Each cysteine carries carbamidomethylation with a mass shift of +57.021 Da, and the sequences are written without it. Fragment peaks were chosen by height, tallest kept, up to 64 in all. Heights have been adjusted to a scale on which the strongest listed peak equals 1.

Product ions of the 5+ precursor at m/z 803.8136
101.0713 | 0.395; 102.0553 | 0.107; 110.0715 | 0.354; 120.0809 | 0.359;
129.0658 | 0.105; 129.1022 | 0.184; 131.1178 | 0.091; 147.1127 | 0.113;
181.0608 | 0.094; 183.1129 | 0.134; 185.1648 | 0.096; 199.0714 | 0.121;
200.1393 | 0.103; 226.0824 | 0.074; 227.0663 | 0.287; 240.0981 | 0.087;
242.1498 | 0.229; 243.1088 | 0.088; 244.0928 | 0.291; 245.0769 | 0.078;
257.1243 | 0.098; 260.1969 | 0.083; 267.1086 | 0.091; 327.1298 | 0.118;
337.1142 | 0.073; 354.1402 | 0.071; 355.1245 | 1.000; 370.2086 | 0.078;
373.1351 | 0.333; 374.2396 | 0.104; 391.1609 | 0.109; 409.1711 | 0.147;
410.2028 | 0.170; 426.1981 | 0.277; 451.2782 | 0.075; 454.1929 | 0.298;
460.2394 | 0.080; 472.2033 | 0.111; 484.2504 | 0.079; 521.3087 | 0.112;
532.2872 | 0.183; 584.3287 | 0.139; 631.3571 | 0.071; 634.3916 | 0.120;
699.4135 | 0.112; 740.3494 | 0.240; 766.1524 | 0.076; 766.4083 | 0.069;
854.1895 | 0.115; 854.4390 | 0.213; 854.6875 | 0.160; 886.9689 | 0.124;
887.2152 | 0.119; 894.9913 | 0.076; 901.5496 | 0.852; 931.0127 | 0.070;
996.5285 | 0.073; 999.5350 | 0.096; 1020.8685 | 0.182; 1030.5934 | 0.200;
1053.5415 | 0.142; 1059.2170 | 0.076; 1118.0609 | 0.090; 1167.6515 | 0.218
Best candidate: EDQVLQQNPPKFDKIEDMAM[+15.9949]LTFLHEPAVLFNLK (75%) / EDQVLQQNPPKFDKIEDM[+15.9949]AMLTFLHEPAVLFNLK (15%)
Positional isomers that this scan does not fully resolve.
Organism: Homo sapiens
Assigned peaks under the best match: {"147.11": "y1 +K", "260.20": "y2 +L", "374.24": "y3 +N", "521.31": "y4 +F", "634.39": "y5 +L", "901.55": "y8 +PAV", "451.28": "y8^2", "1030.59": "y9 +E", "1167.65": "y10 +H", "584.33": "y10^2", "894.99": "y15^2", "1053.54": "y18^2 +DMA", "1118.06": "y19^2 +E", "1020.87": "y26^3", "245.08": "b2 +ED", "373.14": "b3 +Q", "472.20": "b4 +V", "129.10": "y1-H2O", "227.07": "b2-H2O", "355.12": "b3-H2O", "454.19": "b4-H2O", "102.06": "a1", "242.15": "int LQ", "243.11": "int QN", "244.09": "int DQ", "257.12": "int QQ", "267.11": "int HE", "370.21": "int LQQ", "484.25": "int LQQN", "101.07": "imm Q", "110.07": "imm H", "120.08": "imm F"}

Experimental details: Taxonomy: Homo sapiens. Sample details: material: right atrium biopsy; clinical group: mitral valve regurgitation; fraction: 5. Enzymatic digestion was performed using trypsin. Instrument and fragmentation method: Q Exactive, HCD.